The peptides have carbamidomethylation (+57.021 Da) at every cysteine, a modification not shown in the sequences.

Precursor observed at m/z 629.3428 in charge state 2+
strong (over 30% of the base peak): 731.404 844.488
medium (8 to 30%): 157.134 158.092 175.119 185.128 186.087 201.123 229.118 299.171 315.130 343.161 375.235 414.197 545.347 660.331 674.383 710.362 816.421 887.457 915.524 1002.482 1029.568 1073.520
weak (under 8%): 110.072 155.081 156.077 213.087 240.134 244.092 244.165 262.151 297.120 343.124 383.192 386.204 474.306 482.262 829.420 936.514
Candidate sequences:
* VENALGEAVISR (prob. 99%)
Mods: none | Precursor error: -1.1 ppm | Share of listed intensity explained: 73% | Bond coverage: 9 of 11 | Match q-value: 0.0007 | Precursor neutral mass: 1256.671 Da | Residues whose order the peaks leave open: V1-E2, E7-A8
Explained peaks: AL-28 internal (157.134); y(1)-17 (158.092); y(1) (175.119); AL internal (185.128); NA internal (186.087); a(2) (201.123); b(2) (229.118); EN internal (244.092); y(2) (262.151); ENA-18 internal (297.120); NAL internal (299.171); ENA internal (315.130); b(3) (343.161); y(3) (375.235); a(4) (386.204); b(4) (414.197); y(4) (474.306); y(6) (674.383); y(7) (731.404); y(8) (844.488); y(9) (915.524); y(10) (1029.568)

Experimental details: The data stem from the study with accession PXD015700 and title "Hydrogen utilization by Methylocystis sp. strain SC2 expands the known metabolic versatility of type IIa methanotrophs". Taxonomy: Methylocystis hydrogenophila. Protein cleavage by trypsin. Instrument | Q Exactive.